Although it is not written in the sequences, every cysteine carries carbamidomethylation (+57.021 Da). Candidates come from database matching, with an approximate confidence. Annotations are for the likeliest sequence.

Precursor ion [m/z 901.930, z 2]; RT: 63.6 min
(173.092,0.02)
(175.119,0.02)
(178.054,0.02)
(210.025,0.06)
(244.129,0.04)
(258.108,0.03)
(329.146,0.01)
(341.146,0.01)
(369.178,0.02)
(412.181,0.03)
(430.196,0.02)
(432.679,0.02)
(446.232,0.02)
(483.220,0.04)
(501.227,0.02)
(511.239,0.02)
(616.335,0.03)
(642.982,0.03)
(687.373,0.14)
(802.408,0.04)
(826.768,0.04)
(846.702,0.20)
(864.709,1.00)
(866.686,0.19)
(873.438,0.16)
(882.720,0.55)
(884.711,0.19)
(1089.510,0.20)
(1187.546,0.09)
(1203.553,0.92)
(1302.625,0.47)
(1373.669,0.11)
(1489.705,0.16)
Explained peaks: y1 175.119; y4 446.232; y6 616.335; y7 687.373; y8 802.408; y9 873.438; y11 1089.510; y12 1203.553; y13 1302.625; y14 1373.669; b2 173.092; b3 244.129; b5 430.196; b6 501.227; b5-H2O 412.181; b6-H2O 483.220; internal AAD 258.108; internal AAAD 329.146
Interpretation: TAAADAVNSEADAAVAAER - very high
Theoretical neutral mass: 1801.8442 Da; Explained intensity: 47%; Bond coverage: 12 of 18; From protein: Uncharacterized protein (CHLRE_16g696000v5, A0A2K3CS95); Order not shown by the fragments: T1-A2, A4-D5, S9-E10, A14-V15, A16-E18

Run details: The sample comes from Chlamydomonas reinhardtii. Conditions of this sample: material: isolated lipid droplets; treatment: nitrogen starvation; genotype: abhd1-1 knockout. Digestion enzyme: trypsin. Instrument: Q Exactive HF.